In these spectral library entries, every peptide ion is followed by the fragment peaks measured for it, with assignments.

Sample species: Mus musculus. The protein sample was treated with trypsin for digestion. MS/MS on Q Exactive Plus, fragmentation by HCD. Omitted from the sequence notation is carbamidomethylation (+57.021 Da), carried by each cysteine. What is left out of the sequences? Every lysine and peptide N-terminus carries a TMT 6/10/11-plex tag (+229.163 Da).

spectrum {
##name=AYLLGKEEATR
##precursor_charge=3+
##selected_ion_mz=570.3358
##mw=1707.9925
idx	mz	RA	ion
1	110.071	17
2	112.087	6	immonium R-NH3
3	115.087	3
4	116.071	4
5	120.081	2
6	136.075	7	immonium Y
7	158.092	9	y1-NH3
8	173.149	3
9	175.118	36	y1
10	175.156	3
11	188.159	3
12	212.164	3
13	230.169	40	intact tag
14	248.179	7
15	255.108	3
16	259.140	3	y2-NH3
17	272.135	4
18	273.212	4	a1
19	301.206	10	b1
20	301.242	8
21	329.237	7
22	347.202	9	y3
23	376.276	3
24	448.312	4
25	464.269	9	b2
26	474.758	4
27	476.305	3
28	485.281	22
29	503.267	13
30	517.287	3
31	538.307	100
32	549.279	2
33	549.664	4
34	552.860	2	b6++
35	553.364	3
36	555.662	3
37	562.794	4
38	563.336	5
39	566.829	2	y8++
40	577.353	9	b3
41	579.973	3
42	591.331	19
43	617.380	6	b7++
44	623.372	3	y9++
45	667.906	4
46	674.367	9
47	681.903	14	b8++
48	690.438	4	b4
49	704.901	4	y10++
50	705.403	4	y10++ 13C
51	717.420	5	b9++
52	738.367	3
53	740.419	5
54	747.377	5
55	767.933	3
56	775.936	6
57	776.436	13
58	776.938	24
59	787.453	3
60	917.482	4
61	918.478	10
62	920.487	6
63	1002.553	3
64	1394.738	3
}
Confidence: 0.99

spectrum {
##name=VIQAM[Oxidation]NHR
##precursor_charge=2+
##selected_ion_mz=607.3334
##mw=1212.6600
idx	mz	RA	ion
1	107.967	2
2	109.076	2
3	110.071	12	immonium H
4	112.087	2	immonium R-NH3
5	132.987	2
6	136.075	14
7	157.108	2	y1-H2O
8	158.092	3	y1-NH3
9	158.963	1
10	164.920	3
11	175.111	2
12	175.118	43	y1
13	176.159	2
14	185.164	7
15	188.159	2
16	213.159	2
17	218.455	2
18	230.169	53	intact tag
19	248.180	11
20	252.108	2
21	252.145	2
22	278.112	2
23	295.150	5	y2-NH3
24	301.218	1
25	301.243	19	a1
26	312.176	7	y2
27	326.701	2
28	329.237	25	b1
29	331.198	2
30	339.073	1
31	345.228	2
32	349.185	6
33	361.149	3
34	379.160	2
35	409.192	2	y3-NH3
36	414.326	3	a2
37	426.219	2	y3
38	442.321	12	b2
39	455.150	5
40	460.218	2	internal-IQAM[Oxidation]
41	488.780	2
42	536.808	2
43	539.817	30
44	542.386	2	a3
45	545.822	2
46	546.158	2
47	554.778	5
48	566.825	13
49	570.382	10	b3
50	575.336	100	precursor-CH4SO++
51	599.824	3
52	641.416	9	b4
53	708.350	6	y6-CH4SO
54	724.452	7	b5-CH4SO
55	784.481	2
56	810.501	2
57	821.434	13	y7-CH4SO
58	838.493	6	b6-CH4SO
59	920.502	3
60	975.542	2
61	991.535	8
62	992.537	14
63	994.543	14
64	1057.650	2
}
Confidence: 0.99

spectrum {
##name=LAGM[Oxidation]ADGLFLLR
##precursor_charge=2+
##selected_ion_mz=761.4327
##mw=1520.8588
idx	mz	RA	ion
1	110.071	2
2	112.087	2	immonium R-NH3
3	115.087	2
4	116.071	2
5	120.081	18	immonium F
6	136.075	3
7	156.113	3
8	158.092	6	y1-NH3
9	173.149	3
10	175.118	32	y1
11	175.156	3
12	186.152	3
13	188.159	3
14	199.180	2
15	227.174	2
16	230.169	53	intact tag
17	233.164	2
18	248.180	10
19	261.159	3
20	271.175	6	y2-NH3
21	288.202	3	y2
22	315.258	19	a1
23	318.179	4	internal-GLF
24	342.212	4
25	343.253	24	b1
26	376.274	3
27	384.259	3	y3-NH3
28	386.295	4	a2
29	399.219	2
30	401.288	2	y3
31	414.290	11	b2
32	431.264	2	internal-GLFL
33	471.311	6	b3
34	548.353	2	y4
35	554.348	3	b4-CH4SO
36	618.347	2	b4
37	625.385	2	b5-CH4SO
38	686.399	3
39	693.927	3
40	694.393	4
41	718.458	43	y6
42	720.429	2
43	729.434	100	precursor-CH4SO++
44	740.411	14	b6-CH4SO
45	753.920	3
46	797.432	8	b7-CH4SO
47	833.484	2	y7
48	861.429	4	b7
49	882.520	2
50	902.509	3
51	904.521	4	y8
52	910.515	10	b8-CH4SO
53	974.508	3	b8
54	987.555	2	y9-CH4SO
55	1044.578	7	y10-CH4SO
56	1057.583	5	b9-CH4SO
57	1115.615	12	y11-CH4SO
58	1121.579	2	b9
59	1170.672	3	b10-CH4SO
60	1228.697	3
61	1283.728	2
62	1299.733	3
63	1300.737	10
64	1302.747	10
}
Confidence: 0.99

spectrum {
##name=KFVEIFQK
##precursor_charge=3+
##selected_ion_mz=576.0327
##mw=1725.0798
idx	mz	RA	ion
1	103.022	6
2	110.072	29
3	120.081	28	immonium F
4	136.076	16
5	143.118	4
6	159.092	19
7	175.119	7
8	175.156	4
9	176.037	7
10	176.160	7
11	188.160	9
12	230.170	100	intact tag
13	248.181	47
14	280.220	10
15	294.217	11	b1++
16	299.679	8
17	301.676	7
18	315.178	7
19	317.183	5
20	326.163	20
21	343.254	6
22	353.754	16
23	362.140	9
24	365.705	7
25	367.751	18	b2++
26	376.275	53	y1
27	389.259	4
28	403.288	17
29	417.286	15	b3++
30	431.294	8
31	432.738	6
32	433.240	32
33	446.738	4
34	447.238	16
35	453.227	4
36	453.729	5
37	460.289	5
38	467.810	18
39	481.807	51	b4++
40	487.307	5	y2-NH3
41	489.279	6
42	489.782	33
43	490.318	4
44	495.779	4
45	503.282	8
46	503.779	25
47	504.334	18	y2
48	516.828	5
49	517.329	5
50	524.352	6
51	536.306	6
52	538.350	11	b5++
53	541.391	9
54	545.299	12
55	574.290	4
56	579.786	4
57	611.883	6	b6++
58	651.402	17	y3
59	764.482	5	y4
60	784.483	10
61	784.983	19
62	785.485	25
63	893.536	6	y5
64	962.606	8	b4
}
Confidence: 0.99

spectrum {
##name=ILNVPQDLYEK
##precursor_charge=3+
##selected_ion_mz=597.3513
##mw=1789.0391
idx	mz	RA	ion
1	115.087	13
2	120.081	4
3	136.075	28	immonium Y
4	141.102	10
5	145.060	4
6	169.096	10
7	175.118	3
8	198.123	7	internal-PQ-CO
9	201.123	6	internal-DL-CO
10	217.081	7
11	226.118	23	internal-PQ
12	229.117	3	internal-DL
13	230.169	38	intact tag
14	244.092	9	internal-QD
15	247.176	11
16	248.180	96
17	249.159	3
18	252.133	12
19	265.117	4
20	269.160	4
21	270.144	4
22	274.102	3
23	315.258	10	a1
24	324.118	12
25	341.144	79	internal-PQD
26	343.253	24	b1
27	367.160	6
28	376.274	48	y1
29	382.193	3
30	385.171	7
31	393.233	3
32	424.181	2
33	426.233	4
34	430.240	14
35	454.227	4	internal-PQDL
36	456.336	22	b2
37	487.306	6	y2-H2O
38	505.317	53	y2
39	508.259	15
40	542.384	8	a3
41	567.295	3
42	569.377	3
43	570.379	100	b3
44	577.279	6
45	589.353	3
46	595.290	19
47	607.364	8
48	638.332	13
49	641.453	23	a4
50	642.318	13
51	648.316	8
52	666.327	64
53	668.379	45	y3
54	668.439	3
55	669.447	69	b4
56	720.446	9
57	763.380	4
58	781.461	10	y4
59	806.423	4
60	819.513	7
61	834.415	12
62	858.390	3
63	896.489	12	y5
64	1009.586	13	b7
}
Confidence: 0.99

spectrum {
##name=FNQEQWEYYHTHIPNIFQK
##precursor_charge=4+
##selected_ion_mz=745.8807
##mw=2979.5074
idx	mz	RA	ion
1	101.071	13	immonium Q
2	102.055	15	immonium E
3	110.071	72	immonium H
4	120.081	66	immonium F
5	132.080	7
6	136.075	40	immonium Y
7	159.091	100	immonium W
8	167.081	15
9	175.118	8
10	184.108	16	internal-PN-CO
11	200.139	7
12	212.102	92	internal-PN
13	221.103	10	internal-HT-H2O
14	223.155	10	internal-HI-CO
15	230.169	89	intact tag
16	239.113	23	internal-HT
17	248.180	26
18	251.149	8	internal-HI
19	280.164	9
20	301.128	7	internal-YH
21	314.135	8
22	316.128	7	internal-WE
23	320.667	9
24	325.186	23	internal-IPN
25	343.253	9
26	352.199	7	internal-THI
27	376.274	89	y1
28	377.238	17	b1
29	486.323	7	y2-H2O
30	487.305	25	y2-NH3
31	488.296	10	y6++
32	489.256	7	internal-HTHI
33	491.280	21	b2
34	504.333	78	y2
35	508.306	11
36	531.762	13
37	591.344	8	a3
38	619.338	32	b3
39	651.401	82	y3
40	710.854	7
41	720.385	8	a4
42	748.380	31	b4
43	764.484	14	y4
44	814.521	8
45	827.874	7	b10++
46	848.443	7	a5
47	869.393	14	b11-H2O++
48	876.438	43	b5
49	878.389	10
50	878.521	8	y5
51	878.899	15
52	924.424	8
53	932.933	9
54	933.429	12
55	937.923	9	b12-H2O++
56	938.422	12	b12-NH3++
57	946.928	11	b12++
58	975.579	32	y6
59	989.478	8
60	1003.469	11	b13++
61	1062.513	9	b6
62	1191.558	15	b7
63	1354.625	11	b8
64	1517.686	11	b9
}
Confidence: 0.99